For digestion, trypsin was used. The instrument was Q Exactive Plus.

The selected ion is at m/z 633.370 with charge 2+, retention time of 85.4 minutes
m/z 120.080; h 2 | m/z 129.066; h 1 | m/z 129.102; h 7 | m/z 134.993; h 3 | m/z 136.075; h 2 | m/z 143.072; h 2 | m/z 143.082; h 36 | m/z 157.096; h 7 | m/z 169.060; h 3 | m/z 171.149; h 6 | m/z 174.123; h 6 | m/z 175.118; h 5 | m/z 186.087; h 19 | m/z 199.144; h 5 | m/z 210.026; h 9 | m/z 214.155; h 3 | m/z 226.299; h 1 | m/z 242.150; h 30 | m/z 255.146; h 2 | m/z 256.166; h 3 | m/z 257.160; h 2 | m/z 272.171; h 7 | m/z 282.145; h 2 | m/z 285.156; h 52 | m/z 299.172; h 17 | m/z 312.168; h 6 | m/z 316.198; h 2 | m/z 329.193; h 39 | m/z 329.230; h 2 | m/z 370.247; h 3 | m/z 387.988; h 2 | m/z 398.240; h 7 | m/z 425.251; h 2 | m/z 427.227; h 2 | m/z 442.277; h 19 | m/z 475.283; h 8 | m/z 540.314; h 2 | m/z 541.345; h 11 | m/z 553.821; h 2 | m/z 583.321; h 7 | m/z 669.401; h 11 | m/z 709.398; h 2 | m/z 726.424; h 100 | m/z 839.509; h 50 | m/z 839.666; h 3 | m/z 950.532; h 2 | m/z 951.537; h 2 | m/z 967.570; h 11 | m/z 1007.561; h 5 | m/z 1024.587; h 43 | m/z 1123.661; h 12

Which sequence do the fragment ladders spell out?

The 2+ precursor at m/z 633.370 corresponds to a neutral mass of 1264.725 Da.

y fragments, read from the C-terminus, starting with one water and one proton (19.018):
y1 175.118: +156.100 = R
y2 272.171: +97.053 = P
y3 329.193: +57.022 = G
y4 442.277: +113.084 = L/I
y5 541.345: +99.068 = V
y6 669.401: +128.056 = Q
y7 726.424: +57.023 = G
y8 839.509: +113.085 = L/I
y9 967.570: +128.061 = Q
y10 1024.587: +57.017 = G
y11 1123.661: +99.074 = V
MH+ - last y ion: 142.07 = possibly A + A

b series, reading in from the N-terminus, initial value a proton (1.007):
b? 143.082: +142.075 = possibly A + A
b? 242.150: +99.068 = V
b? 299.172: +57.022 = G
b? 427.227: +128.055 = Q
b? 540.314: +113.087 = L/I

Putting the steps together: (142.075 Da)VGQLGQVLGPR. This is not a full sequence. Leu and Ile weigh the same, so both are written L.

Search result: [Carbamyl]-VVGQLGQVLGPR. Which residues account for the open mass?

The gap of 142.075 is [Carbamyl]-V, calculated 142.074.
Calculated mass 1264.725 Da; observed 1264.725 Da.

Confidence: fairly high
Peak identities: 175.118 = y1; 272.171 = y2; 329.193 = y3; 442.277 = y4; 541.345 = y5; 669.401 = y6; 726.424 = y7; 839.509 = y8; 967.570 = y9; 1024.587 = y10; 1123.661 = y11; 143.082 = b1; 242.150 = b2; 299.172 = b3; 427.227 = b4; 540.314 = b5; 255.146 = y2-17; 312.168 = y3-17; 425.251 = y4-17; 709.398 = y7-17; 950.532 = y9-17; 1007.561 = y10-17; 553.821 = y11-17(2+); 214.155 = a2; 129.102 = internal VG-28; 157.096 = internal VG; 186.087 = internal GQ; 285.156 = internal VGQ; 398.240 = internal VGQL; 951.537 = y9-17 isotope